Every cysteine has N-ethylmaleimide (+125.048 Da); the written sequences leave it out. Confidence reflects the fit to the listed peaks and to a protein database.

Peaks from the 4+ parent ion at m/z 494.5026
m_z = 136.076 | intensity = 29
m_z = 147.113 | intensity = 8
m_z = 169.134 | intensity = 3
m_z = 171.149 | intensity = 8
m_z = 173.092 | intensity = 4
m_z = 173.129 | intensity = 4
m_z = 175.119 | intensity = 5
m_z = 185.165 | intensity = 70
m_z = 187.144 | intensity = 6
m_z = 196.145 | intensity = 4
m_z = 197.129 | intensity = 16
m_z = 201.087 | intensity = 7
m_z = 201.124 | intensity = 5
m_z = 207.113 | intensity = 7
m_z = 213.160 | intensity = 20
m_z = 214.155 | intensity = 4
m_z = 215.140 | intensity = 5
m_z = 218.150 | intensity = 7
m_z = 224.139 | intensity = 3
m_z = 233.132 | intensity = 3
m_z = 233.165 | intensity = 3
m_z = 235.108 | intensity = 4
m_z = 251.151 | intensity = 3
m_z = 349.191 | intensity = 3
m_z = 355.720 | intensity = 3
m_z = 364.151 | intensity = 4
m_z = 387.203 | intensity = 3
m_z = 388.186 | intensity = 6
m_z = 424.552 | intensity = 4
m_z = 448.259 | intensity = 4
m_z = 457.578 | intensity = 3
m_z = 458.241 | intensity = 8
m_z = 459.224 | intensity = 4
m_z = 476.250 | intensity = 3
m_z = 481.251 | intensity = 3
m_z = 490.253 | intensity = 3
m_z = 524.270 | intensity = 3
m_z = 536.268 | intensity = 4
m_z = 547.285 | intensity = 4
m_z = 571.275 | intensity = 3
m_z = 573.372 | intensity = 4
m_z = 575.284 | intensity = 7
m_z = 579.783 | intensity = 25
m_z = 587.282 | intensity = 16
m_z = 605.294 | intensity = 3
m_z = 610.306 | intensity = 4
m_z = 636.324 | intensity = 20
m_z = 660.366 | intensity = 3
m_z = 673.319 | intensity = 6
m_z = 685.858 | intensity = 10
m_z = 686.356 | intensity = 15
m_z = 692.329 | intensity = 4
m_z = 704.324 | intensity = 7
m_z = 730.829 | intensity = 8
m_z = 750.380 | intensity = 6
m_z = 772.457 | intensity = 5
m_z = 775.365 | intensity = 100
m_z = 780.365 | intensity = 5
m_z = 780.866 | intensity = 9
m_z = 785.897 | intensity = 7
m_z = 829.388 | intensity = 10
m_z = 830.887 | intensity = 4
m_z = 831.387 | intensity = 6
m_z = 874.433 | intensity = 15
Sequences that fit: {"QLYAEVISNKHEDVMAK": "99%"}
Chemical formula: C86H139N23O28S
Mass error: -3.4 ppm
Bonds covered: 12 of 16
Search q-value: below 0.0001
Species: Drosophila melanogaster
Neutral mass: 1973.981 Da
Order not fixed by the main ion series: Q1-Y3, N9-K10, E12-D13
Fragment matches: {"imm(Y)": 136.076, "y10++": 579.783, "y11++": 636.324, "b5-H2O": 587.282, "b6-H2O": 686.356, "y7": 829.388, "y12++": 685.858, "y1": 147.113, "b4-H2O": 458.241, "y2": 218.150, "y14++": 785.897, "y13++": 750.380, "b3-NH3": 388.186, "y2-NH3": 201.124, "y4": 448.259, "internal-YAE": 364.151, "y9++": 536.268, "y6": 692.329, "b4-NH3": 459.224, "a2": 214.155, "y11+++": 424.552, "b16+++": 610.306, "b2-H2O": 224.139, "y14+++": 524.270, "y10-NH3++": 571.275, "b5": 605.294, "y3": 349.191, "b3-H2O": 387.203, "prec-NH3++++": 490.253, "b4": 476.250, "y12+++": 457.578}

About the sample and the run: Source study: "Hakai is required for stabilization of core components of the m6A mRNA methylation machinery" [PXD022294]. Organism: Drosophila melanogaster. Conditions of this sample: strain: S2R+; material: cells; genotype: control knockdown (lacZ dsRNA). Digestion of the proteins employed trypsin. Instrument: Q Exactive Plus, HCD.